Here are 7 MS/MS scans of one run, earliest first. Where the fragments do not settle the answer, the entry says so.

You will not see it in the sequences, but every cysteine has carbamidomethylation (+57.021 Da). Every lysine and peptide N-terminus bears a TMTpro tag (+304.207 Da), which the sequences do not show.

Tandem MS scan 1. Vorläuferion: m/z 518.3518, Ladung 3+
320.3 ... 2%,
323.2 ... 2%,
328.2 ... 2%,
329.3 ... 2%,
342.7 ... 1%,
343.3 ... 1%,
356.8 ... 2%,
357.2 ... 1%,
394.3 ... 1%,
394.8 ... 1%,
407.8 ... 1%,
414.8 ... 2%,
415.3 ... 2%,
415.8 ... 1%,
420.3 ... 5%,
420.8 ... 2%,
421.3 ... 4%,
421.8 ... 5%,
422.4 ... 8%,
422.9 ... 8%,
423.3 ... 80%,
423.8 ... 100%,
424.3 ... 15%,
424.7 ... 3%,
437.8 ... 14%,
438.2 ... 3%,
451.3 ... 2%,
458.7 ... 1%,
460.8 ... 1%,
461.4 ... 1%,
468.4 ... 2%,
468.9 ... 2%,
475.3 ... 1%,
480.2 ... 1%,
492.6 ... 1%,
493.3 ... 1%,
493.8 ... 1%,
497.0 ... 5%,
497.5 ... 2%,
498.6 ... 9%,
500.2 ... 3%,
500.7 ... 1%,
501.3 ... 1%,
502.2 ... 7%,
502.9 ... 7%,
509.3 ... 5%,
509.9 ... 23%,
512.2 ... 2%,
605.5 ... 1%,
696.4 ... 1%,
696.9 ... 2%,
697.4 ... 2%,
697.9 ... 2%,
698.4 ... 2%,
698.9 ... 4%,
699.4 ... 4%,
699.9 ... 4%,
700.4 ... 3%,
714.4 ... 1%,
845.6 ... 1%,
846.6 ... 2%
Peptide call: not identified

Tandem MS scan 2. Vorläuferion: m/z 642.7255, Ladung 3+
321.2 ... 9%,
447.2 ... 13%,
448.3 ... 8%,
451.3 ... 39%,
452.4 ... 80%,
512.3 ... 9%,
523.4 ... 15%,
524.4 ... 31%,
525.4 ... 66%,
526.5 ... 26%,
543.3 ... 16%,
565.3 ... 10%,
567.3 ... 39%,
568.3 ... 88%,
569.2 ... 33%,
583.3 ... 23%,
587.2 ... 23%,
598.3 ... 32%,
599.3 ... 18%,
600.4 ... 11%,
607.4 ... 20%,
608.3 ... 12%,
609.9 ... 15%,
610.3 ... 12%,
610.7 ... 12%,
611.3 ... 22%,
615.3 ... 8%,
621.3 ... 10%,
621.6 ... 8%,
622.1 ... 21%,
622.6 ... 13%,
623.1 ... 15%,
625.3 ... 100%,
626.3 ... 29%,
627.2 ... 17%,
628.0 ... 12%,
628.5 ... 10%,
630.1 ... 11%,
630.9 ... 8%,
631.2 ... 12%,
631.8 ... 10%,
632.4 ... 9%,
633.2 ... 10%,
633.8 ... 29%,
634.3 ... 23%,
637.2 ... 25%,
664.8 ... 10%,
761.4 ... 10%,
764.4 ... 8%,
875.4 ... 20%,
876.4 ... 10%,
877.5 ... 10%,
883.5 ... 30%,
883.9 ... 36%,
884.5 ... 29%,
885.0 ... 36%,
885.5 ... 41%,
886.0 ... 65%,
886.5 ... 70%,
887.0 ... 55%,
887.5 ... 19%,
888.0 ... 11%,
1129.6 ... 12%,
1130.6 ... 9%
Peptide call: KQSVNYFK
ID confidence: 0.50
Fragment assignments: 451.3 y1; 583.3 b5++; 598.3 y2; 664.8 b6++; 761.4 y3; 875.4 y4; 876.4 y4 isotope

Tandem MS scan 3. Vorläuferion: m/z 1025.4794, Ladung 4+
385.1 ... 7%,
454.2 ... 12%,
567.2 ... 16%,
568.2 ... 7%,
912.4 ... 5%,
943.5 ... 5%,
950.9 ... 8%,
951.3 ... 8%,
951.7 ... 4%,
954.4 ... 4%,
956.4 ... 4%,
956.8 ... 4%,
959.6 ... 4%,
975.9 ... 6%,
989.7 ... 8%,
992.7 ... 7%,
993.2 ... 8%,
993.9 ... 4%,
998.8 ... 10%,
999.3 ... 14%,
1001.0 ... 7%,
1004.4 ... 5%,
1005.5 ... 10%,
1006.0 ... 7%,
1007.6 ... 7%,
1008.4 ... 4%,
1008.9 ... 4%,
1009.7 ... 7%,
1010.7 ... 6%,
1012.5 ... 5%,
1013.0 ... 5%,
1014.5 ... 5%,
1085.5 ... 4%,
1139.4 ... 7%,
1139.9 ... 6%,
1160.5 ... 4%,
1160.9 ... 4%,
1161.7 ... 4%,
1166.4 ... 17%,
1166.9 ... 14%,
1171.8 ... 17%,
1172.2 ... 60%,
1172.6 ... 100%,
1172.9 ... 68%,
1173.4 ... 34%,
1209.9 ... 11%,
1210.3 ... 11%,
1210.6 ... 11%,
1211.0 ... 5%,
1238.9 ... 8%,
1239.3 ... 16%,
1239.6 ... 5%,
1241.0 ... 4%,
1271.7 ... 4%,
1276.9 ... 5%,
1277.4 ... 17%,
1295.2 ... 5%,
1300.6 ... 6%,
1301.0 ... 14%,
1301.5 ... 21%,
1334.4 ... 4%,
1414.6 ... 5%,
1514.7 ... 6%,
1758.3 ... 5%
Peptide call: not identified

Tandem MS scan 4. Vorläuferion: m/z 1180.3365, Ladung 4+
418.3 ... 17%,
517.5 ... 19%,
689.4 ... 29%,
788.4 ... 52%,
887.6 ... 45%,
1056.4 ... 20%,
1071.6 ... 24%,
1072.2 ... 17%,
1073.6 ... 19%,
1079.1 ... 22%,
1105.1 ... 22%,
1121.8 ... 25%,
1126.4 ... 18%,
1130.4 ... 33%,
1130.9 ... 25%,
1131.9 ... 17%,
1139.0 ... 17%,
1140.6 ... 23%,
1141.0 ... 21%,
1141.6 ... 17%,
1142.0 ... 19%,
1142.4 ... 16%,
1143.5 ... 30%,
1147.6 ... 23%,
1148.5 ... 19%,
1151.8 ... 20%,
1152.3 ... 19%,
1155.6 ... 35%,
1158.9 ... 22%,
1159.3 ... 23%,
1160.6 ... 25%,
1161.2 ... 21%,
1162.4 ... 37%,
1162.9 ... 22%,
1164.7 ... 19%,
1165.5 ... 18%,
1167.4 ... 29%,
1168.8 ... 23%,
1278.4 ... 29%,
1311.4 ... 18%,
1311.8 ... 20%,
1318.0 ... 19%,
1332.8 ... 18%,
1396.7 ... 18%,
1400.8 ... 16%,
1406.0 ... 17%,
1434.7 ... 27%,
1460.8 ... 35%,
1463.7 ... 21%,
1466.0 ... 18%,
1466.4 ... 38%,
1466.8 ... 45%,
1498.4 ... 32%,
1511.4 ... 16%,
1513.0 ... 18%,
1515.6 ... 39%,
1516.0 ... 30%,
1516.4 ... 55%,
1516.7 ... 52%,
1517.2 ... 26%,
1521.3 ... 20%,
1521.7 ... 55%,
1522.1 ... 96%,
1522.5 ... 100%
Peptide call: not identified

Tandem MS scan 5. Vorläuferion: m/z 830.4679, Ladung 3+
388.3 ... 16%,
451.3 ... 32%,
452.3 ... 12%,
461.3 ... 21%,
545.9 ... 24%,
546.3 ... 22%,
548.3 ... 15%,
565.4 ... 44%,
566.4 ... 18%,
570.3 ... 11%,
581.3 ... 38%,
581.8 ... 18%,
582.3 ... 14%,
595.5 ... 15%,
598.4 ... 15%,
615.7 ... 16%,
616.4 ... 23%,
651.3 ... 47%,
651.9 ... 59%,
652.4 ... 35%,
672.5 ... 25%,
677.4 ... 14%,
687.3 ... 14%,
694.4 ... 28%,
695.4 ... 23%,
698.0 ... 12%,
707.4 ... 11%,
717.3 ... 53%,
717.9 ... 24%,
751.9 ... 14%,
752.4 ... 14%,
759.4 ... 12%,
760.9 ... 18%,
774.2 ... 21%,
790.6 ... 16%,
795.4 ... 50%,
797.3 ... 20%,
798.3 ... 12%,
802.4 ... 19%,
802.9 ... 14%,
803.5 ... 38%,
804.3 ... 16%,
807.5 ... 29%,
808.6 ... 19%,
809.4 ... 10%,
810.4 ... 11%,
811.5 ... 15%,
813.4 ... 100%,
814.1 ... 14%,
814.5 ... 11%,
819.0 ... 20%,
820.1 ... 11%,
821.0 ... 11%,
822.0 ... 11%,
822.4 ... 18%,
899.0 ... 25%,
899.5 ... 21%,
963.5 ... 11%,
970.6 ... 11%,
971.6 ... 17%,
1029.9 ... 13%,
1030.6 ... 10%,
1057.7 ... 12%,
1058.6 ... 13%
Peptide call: M[Oxidation]VVAQQLASALSYLENK
ID confidence: 0.90
Mods: oxidation on M1; Molecular formula: C98[13C]14H187N23[15N]4O33S
Fragment assignments: 451.3 y1; 565.4 y2; 566.4 y2 isotope; 581.3 b8++; 651.3 b10-H2O++; 677.4 y3-NH3; 694.4 y3; 717.3 b11++; 807.5 y4; 808.6 y4 isotope; 821.0 y12++; 970.6 y5; 1057.7 y6

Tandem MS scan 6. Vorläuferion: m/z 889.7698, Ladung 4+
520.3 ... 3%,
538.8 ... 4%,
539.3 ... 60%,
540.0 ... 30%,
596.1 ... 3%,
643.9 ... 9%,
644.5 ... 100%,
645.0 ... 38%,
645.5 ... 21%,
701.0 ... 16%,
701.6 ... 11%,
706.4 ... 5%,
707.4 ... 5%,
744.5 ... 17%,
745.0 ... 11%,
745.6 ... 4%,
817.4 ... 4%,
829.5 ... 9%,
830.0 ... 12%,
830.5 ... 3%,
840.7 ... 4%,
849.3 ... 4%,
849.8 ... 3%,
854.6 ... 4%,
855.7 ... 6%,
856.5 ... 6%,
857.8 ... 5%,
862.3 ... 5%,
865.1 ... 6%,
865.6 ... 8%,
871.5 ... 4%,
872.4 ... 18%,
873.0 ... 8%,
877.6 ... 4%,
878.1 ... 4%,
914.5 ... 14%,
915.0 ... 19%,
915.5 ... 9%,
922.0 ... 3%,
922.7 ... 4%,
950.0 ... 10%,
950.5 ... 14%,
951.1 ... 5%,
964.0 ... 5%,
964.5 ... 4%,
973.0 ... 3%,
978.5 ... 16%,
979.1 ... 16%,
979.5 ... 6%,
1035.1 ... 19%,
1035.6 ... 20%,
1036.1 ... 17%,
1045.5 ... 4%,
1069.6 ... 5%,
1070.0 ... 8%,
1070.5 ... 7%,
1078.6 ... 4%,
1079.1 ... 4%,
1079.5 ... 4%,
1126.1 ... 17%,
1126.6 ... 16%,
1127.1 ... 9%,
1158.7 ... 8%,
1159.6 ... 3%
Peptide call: YSDFDLLNNSLQIAGLSLPLPPKK
ID confidence: 0.90
Mods: only the fixed ones; Molecular formula: C146[13C]21H270N32[15N]6O45
Fragment assignments: 539.3 y4++; 644.5 y6++; 701.0 y7++; 744.5 y8++; 817.4 b4; 829.5 y10++; 915.0 b13++; 950.0 b14++; 978.5 b15++; 1035.1 b16++; 1045.5 b6; 1126.1 b18-H2O++; 1158.7 b7; 1159.6 b7 isotope

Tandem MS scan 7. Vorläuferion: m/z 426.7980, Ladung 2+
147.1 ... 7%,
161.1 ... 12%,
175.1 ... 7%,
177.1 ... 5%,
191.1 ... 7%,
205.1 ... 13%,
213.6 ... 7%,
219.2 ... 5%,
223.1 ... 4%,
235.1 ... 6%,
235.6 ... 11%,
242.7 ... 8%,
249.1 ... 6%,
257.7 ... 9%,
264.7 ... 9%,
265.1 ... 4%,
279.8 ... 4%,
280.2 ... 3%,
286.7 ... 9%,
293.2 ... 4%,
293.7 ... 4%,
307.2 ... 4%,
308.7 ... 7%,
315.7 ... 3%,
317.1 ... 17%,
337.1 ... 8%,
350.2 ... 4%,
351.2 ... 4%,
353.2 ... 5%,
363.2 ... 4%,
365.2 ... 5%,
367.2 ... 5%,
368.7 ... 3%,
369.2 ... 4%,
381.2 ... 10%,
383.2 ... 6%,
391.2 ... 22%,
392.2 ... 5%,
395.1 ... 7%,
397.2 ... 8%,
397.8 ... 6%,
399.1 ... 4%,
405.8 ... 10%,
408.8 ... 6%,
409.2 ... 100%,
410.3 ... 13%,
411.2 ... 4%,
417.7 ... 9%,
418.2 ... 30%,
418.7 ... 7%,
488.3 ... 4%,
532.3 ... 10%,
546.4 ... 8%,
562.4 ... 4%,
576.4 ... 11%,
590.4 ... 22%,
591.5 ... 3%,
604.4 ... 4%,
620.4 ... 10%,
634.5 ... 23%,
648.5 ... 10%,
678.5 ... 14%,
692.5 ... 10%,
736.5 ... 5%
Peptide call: no reliable match

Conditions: The sample was sourced from Homo sapiens. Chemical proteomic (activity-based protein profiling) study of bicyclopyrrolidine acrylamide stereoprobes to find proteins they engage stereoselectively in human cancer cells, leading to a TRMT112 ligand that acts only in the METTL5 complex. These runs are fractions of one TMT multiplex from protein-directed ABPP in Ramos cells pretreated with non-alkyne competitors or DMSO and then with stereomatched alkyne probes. Recorded for this sample: strain: Ramos; material: cells; extract: streptavidin enrichment of probe-labelled proteins (protein-directed ABPP); method: TMT multiplex, MS3, Orbitrap; multiplexed conditions: DMSO or competitors FWG-1A, FWG-1B, FWG-2A, FWG-2B (50 µM, 3 h) followed by alkyne probes FWG-3A, FWG-3B, FWG-4A, FWG-4B (10 µM, 1 h); fraction: 01. The peptides result from digestion with trypsin. The spectra were recorded with CID fragmentation. Expect fragment mass errors of up to 0.5 m/z.